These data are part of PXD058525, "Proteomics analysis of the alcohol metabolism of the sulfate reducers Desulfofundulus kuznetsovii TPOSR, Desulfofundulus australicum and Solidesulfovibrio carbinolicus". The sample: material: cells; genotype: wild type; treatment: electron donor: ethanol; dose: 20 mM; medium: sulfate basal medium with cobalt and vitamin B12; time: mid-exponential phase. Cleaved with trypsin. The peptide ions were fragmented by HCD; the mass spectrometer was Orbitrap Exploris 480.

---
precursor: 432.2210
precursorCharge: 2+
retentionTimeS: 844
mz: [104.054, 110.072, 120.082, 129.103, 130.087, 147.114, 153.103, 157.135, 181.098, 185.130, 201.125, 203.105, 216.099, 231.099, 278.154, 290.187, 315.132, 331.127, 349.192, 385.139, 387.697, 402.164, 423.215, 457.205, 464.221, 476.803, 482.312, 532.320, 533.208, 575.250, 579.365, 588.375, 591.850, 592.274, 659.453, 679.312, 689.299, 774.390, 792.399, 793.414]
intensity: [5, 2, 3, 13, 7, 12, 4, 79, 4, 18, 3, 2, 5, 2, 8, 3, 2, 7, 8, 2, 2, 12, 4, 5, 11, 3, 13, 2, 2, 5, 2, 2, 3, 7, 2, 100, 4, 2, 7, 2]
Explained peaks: 679.31 y(6) | 157.14 a(2) | 185.13 b(2) | 129.10 y(1)-H2O | 402.16 int. SQDA | 147.11 y(1) | 464.22 y(4) | 349.19 y(3) | 278.15 y(2) | 331.13 int. SQD | 130.09 y(1)-NH3 | 792.40 y(7) | 592.27 y(5) | 104.05 M immonium | 575.25 y(5)-NH3 | 216.10 int. SQ | 423.22 prec-H2O++ | 201.13 int. LS | 315.13 int. QDA | 774.39 y(7)-H2O | 387.70 y(7)-H2O++
Sequence: ALSQDAMK
Match confidence: very high, 99%
Modifications: none
Formula: C35H62N10O13S
Theoretical neutral mass: 862.4219 Da
Mass error: +6.5 ppm
Bonds covered: 7 of 7
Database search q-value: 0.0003
Protein: Molecular chaperone Skp (C3Y92_03375, A0A4P6HIT8)